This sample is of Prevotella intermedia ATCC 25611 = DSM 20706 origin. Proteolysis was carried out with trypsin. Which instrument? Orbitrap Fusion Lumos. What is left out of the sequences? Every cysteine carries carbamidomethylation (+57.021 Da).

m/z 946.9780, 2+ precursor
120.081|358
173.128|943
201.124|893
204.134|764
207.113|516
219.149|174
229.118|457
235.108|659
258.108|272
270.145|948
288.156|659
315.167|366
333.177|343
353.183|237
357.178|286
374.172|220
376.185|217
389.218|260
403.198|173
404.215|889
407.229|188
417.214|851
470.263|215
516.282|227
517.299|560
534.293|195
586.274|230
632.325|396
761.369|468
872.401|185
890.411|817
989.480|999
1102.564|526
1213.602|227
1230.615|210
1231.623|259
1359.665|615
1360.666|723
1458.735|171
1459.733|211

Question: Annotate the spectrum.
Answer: 204.134 is y2 +GK; 333.177 is y3 +E; 404.215 is y4 +A; 517.299 is y5 +I; 632.325 is y6 +D; 761.369 is y7 +E; 890.411 is y8 +E; 989.480 is y9 +V; 1102.564 is y10 +L; 1230.615 is y11 +Q; 1359.665 is y12 +E; 1458.735 is y13 +V; 201.124 is b2 +SL; 288.156 is b3 +S; 534.293 is b5 +FV; 315.167 is y3-H2O; 872.401 is y8-H2O; 1213.602 is y11-NH3; 270.145 is b3-H2O; 417.214 is b4-H2O; 516.282 is b5-H2O; 173.128 is a2; 207.113 is internal-SF-CO; 229.118 is internal-VE; 235.108 is internal-SF; 258.108 is internal-EQ; 357.178 is internal-VEQ; 376.185 is internal-FVE; 470.263 is internal-VEQL; 120.081 is imm. F; 1231.623 is y11 isotope; 1360.666 is y12 isotope; 1459.733 is y13 isotope

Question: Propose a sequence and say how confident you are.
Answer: SLSFVEQLVEEDIAEGK (prob. 99%)

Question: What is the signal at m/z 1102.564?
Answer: The identity of the m/z 1102.564 peak is y10: the last 10 residues (LVEEDIAEGK), charge 1+.

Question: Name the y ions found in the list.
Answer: y2, y3, y4, y5, y6, y7, y8, y9, y10, y11, y12 and y13.

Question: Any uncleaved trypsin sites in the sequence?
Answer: None.